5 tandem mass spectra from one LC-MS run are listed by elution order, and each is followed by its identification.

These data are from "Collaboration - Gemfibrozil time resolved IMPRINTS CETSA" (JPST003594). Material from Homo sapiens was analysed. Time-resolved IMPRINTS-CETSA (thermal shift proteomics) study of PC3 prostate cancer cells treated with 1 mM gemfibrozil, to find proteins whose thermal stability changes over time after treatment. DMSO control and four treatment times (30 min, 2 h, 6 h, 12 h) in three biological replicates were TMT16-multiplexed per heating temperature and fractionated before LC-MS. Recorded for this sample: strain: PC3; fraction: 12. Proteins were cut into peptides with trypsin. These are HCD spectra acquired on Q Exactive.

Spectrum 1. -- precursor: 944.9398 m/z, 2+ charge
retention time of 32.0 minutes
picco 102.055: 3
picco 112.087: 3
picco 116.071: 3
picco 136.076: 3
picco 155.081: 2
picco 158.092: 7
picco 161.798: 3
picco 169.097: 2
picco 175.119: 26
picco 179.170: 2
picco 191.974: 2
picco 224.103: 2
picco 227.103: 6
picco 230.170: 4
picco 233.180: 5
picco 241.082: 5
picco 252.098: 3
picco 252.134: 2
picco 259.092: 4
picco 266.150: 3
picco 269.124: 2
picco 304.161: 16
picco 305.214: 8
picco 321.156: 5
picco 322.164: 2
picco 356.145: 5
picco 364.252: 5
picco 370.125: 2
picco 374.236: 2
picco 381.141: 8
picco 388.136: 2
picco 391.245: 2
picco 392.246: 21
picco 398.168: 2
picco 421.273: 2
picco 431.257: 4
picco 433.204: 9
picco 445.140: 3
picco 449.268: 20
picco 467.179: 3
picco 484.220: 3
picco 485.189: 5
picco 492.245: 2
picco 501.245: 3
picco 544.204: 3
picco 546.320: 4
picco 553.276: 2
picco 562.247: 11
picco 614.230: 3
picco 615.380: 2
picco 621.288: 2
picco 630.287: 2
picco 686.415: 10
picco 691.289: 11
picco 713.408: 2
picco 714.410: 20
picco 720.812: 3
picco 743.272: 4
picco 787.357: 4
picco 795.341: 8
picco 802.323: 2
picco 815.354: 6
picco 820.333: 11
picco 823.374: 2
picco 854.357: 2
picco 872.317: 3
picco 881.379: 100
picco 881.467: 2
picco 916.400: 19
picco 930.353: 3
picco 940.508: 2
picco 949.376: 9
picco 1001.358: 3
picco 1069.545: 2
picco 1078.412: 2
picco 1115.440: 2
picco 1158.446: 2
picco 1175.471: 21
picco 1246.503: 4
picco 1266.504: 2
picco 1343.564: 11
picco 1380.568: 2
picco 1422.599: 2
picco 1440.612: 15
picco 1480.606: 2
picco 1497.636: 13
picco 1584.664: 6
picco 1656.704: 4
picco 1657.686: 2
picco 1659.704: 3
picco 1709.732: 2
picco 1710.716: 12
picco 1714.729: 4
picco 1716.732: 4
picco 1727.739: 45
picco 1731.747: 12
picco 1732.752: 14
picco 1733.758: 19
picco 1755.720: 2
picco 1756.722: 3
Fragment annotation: 175.119 y1, 304.161 y2, 433.204 y3, 562.247 y4, 691.289 y5, 820.333 y6, 949.376 y7, 1078.412 y8, 1175.471 y9, 1246.503 y10, 1343.564 y11, 1440.612 y12, 720.812 y12++, 1497.636 y13, 392.246 b1, 449.268 b2, 546.320 b3, 714.410 b5, 940.508 b7, 1069.545 b8, 158.092 y1-NH3, 802.323 y6-H2O, 1158.446 y9-NH3, 1422.599 y12-H2O, 1480.606 y13-NH3, 431.257 b2-H2O, 364.252 a1, 421.273 a2, 686.415 a5, 252.134 internal GPP, 266.150 internal PPA, 356.145 internal PEE, 370.125 internal EEE-H2O, 388.136 internal EEE, 485.189 internal PEEE, 492.245 internal PPAPE, 614.230 internal PEEEE, 621.288 internal PPAPEE, 743.272 internal PEEEEE, 102.055 imm E, 112.087 imm R-NH3, 305.214 cleaved tag
Top hit: [TMTpro]-SGPPAPEEEEEEER, probability 99%
Chemical formula: C72[13C]7H122N18[15N]2O33
Protein's organism: Homo sapiens

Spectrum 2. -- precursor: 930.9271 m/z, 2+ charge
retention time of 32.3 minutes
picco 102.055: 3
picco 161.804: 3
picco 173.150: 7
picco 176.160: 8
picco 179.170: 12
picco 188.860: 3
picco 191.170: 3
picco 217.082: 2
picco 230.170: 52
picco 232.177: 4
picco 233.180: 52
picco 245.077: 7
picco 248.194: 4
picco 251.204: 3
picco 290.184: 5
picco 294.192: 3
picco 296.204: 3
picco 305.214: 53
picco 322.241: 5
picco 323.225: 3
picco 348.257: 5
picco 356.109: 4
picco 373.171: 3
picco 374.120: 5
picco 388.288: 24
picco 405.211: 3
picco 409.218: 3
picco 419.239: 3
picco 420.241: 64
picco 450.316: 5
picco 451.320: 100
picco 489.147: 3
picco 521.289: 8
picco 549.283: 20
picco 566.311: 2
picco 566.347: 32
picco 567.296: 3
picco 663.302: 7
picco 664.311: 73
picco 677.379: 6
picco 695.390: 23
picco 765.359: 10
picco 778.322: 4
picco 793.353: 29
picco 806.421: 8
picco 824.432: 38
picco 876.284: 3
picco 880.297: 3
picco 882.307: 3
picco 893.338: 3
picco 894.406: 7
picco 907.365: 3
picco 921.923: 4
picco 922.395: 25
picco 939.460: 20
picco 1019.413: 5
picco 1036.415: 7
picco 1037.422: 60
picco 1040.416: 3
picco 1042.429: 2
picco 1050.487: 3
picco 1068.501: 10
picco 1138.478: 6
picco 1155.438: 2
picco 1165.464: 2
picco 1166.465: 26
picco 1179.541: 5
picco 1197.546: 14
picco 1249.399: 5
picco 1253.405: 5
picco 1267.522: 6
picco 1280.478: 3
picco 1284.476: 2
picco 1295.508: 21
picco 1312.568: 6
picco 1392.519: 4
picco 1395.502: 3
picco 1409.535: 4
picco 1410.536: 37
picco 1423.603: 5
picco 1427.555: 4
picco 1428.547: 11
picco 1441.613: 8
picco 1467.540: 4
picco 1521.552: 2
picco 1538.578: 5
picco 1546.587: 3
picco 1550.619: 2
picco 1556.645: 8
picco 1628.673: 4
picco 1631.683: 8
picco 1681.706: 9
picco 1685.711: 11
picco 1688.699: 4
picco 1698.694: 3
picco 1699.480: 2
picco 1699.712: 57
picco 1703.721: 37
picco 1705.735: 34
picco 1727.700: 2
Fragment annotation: 451.320 y1, 566.347 y2, 695.390 y3, 824.432 y4, 939.460 y5, 1068.501 y6, 1197.546 y7, 1312.568 y8, 1441.613 y9, 420.241 b1, 549.283 b2, 664.311 b3, 793.353 b4, 922.395 b5, 1037.422 b6, 1166.465 b7, 1295.508 b8, 1410.536 b9, 677.379 y3-H2O, 806.421 y4-H2O, 1050.487 y6-H2O, 1179.541 y7-H2O, 1423.603 y9-H2O, 1019.413 b6-H2O, 1392.519 b9-H2O, 521.289 a2, 765.359 a4, 894.406 a5, 1138.478 a7, 921.923 prec-H2O++, 217.082 internal ED-CO, 245.077 internal ED, 356.109 internal EDE-H2O, 374.120 internal EDE, 489.147 internal DEED, 102.055 imm E, 305.214 cleaved tag
Top hit: [TMTpro]-DEDEEDEEDK[TMTpro], probability 99%
Chemical formula: C63[13C]14H119N13[15N]4O35
Protein's organism: Homo sapiens

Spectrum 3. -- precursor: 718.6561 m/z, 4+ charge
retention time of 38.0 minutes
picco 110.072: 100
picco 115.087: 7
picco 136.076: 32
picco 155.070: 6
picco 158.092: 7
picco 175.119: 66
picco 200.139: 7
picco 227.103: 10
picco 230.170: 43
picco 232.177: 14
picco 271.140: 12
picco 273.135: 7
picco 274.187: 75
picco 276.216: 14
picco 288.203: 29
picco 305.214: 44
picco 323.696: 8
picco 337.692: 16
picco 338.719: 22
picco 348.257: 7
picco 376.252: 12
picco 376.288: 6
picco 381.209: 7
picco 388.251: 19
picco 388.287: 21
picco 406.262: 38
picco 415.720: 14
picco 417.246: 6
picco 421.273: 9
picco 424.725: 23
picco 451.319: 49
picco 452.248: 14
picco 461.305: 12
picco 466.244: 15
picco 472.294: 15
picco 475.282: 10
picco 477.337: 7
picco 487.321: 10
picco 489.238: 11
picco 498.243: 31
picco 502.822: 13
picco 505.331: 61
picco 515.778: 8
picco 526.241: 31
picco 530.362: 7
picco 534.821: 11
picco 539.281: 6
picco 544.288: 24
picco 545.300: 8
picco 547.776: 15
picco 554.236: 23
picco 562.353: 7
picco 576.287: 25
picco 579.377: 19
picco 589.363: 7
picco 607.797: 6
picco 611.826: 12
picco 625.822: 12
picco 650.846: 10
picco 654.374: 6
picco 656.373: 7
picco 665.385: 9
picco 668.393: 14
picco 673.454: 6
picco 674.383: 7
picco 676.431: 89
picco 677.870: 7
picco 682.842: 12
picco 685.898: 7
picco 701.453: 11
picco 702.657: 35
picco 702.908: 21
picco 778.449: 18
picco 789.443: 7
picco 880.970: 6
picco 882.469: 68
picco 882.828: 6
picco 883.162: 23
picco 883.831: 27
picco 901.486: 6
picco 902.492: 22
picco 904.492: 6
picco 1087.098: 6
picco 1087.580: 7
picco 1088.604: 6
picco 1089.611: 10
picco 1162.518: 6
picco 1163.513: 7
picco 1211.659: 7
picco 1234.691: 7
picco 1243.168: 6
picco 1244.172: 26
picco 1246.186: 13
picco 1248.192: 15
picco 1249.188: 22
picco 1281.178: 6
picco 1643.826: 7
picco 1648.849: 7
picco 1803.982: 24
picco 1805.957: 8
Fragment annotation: 175.119 y1, 288.203 y2, 417.246 y3, 545.300 y4, 789.443 y10++, 1803.982 y12, 902.492 y12++, 778.449 y14+++, 452.248 b1, 539.281 b2, 534.821 b4++, 158.092 y1-NH3, 475.282 b2-CH4SO, 702.657 prec-CH4SO++++, 305.214 cleaved tag, 702.908 prec-CH4SO++++ iso1
Top hit: [TMTpro]-M[Oxidation]SPK[TMTpro]PELTEEQK[TMTpro]QEIR, probability 90%
Chemical formula: C106[13C]21H214N26[15N]6O39S
Protein's organism: Homo sapiens

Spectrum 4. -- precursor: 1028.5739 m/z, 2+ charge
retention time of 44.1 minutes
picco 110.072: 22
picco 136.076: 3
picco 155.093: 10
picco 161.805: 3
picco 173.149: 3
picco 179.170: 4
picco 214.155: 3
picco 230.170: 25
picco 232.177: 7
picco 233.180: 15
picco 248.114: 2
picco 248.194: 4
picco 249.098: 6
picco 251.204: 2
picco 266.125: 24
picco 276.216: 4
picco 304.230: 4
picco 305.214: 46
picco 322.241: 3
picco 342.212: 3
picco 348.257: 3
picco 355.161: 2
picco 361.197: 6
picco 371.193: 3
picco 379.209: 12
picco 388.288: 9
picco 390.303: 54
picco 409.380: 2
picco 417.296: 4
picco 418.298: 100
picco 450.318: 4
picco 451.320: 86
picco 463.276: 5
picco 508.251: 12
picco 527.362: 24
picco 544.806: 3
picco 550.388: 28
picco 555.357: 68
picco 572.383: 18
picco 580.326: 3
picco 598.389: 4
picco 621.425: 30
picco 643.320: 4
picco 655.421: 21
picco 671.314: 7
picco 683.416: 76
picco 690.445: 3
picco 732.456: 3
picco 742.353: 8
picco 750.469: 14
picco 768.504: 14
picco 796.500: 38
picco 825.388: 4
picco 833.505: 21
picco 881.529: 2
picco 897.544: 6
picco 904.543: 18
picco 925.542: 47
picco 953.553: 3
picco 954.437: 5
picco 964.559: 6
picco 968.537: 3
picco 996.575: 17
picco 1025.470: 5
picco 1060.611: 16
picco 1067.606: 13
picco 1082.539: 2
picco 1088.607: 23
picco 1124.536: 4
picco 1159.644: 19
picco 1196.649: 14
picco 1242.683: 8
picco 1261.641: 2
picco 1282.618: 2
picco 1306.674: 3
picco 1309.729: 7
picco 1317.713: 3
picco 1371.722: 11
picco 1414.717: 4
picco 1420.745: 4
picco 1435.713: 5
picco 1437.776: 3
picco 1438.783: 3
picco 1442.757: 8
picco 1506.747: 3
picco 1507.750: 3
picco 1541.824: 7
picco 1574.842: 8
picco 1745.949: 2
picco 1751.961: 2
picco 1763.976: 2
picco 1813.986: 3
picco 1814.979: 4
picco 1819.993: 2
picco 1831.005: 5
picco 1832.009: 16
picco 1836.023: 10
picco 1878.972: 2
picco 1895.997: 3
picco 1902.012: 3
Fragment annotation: 451.320 y1, 550.388 y2, 621.425 y3, 750.469 y4, 968.537 y6, 418.298 b1, 555.357 b2, 683.416 b3, 796.500 b4, 925.542 b5, 1088.607 b6, 544.806 b6++, 1159.644 b7, 580.326 b7++, 1306.674 b8, 1435.713 b9, 1506.747 b10, 732.456 y4-H2O, 833.505 y5-CH4SO, 904.543 y6-CH4SO, 1067.606 y7-CH4SO, 1196.649 y8-CH4SO, 1309.729 y9-CH4SO, 1574.842 y11-CH4SO, 1242.683 b8-CH4SO, 1371.722 b9-CH4SO, 1442.757 b10-CH4SO, 1541.824 b11-CH4SO, 390.303 a1, 527.362 a2, 655.421 a3, 768.504 a4, 897.544 a5, 1060.611 a6, 996.575 prec-CH4SO++, 266.125 internal HQ, 371.193 internal QIE, 379.209 internal HQI, 508.251 internal HQIE, 110.072 imm H, 136.076 imm Y, 305.214 cleaved tag, 1507.750 b10 iso1
Top hit: [TMTpro]-IHQIEYAM[Oxidation]EAVK[TMTpro], probability 99%
Chemical formula: C80[13C]14H152N18[15N]4O26S
Protein's organism: Homo sapiens

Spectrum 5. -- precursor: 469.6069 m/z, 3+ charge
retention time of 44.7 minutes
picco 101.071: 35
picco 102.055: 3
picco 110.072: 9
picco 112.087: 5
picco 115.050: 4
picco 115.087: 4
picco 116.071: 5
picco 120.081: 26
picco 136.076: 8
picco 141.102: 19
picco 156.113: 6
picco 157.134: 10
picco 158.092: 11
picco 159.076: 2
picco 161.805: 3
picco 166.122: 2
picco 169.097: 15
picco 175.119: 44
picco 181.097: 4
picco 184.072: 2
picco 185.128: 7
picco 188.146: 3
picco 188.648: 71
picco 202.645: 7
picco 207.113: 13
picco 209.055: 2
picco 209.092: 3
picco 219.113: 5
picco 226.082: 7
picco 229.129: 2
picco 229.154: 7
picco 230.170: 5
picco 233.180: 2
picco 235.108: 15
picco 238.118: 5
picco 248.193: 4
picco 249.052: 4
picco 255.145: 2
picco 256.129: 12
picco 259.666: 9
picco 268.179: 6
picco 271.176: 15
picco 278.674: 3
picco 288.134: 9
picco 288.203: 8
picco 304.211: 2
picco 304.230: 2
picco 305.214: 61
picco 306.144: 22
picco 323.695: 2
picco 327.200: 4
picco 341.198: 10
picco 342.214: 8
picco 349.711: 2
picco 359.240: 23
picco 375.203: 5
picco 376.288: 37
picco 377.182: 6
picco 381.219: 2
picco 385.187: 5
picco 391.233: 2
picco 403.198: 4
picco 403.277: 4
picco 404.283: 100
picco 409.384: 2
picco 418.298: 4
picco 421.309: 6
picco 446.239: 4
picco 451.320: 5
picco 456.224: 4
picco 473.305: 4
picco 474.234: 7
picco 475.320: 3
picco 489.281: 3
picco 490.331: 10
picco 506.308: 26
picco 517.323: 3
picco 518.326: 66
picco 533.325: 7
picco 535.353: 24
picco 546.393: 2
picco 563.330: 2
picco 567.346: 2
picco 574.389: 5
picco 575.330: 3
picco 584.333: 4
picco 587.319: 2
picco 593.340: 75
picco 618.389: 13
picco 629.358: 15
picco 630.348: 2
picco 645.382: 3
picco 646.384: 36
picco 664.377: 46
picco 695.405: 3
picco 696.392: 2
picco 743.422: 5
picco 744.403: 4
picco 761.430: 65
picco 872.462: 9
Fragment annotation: 175.119 y1, 288.203 y2, 359.240 y3, 506.308 y4, 593.340 y5, 664.377 y6, 761.430 y7, 381.219 y7++, 404.283 b1, 518.326 b2, 646.384 b3, 158.092 y1-NH3, 271.176 y2-NH3, 342.214 y3-NH3, 489.281 y4-NH3, 575.330 y5-H2O, 743.422 y7-H2O, 744.403 y7-NH3, 872.462 y8-NH3, 629.358 b3-NH3, 376.288 a1, 490.331 a2, 618.389 a3, 141.102 internal PA-CO, 157.134 internal AI-CO, 159.076 internal AS, 169.097 internal PA, 185.128 internal AI, 207.113 internal SF-CO, 219.113 internal FA, 235.108 internal SF, 238.118 internal PAS-H2O, 256.129 internal PAS, 288.134 internal ASF-H2O, 306.144 internal ASF, 377.182 internal ASFA, 403.198 internal PASF, 474.234 internal PASFA, 587.319 internal PASFAI, 101.071 imm Q, 112.087 imm R-NH3, 120.081 imm F, 305.214 cleaved tag
Top hit: [TMTpro]-VNQPASFAIR, probability 99%
Chemical formula: C57[13C]7H104N16[15N]2O17
Protein's organism: Homo sapiens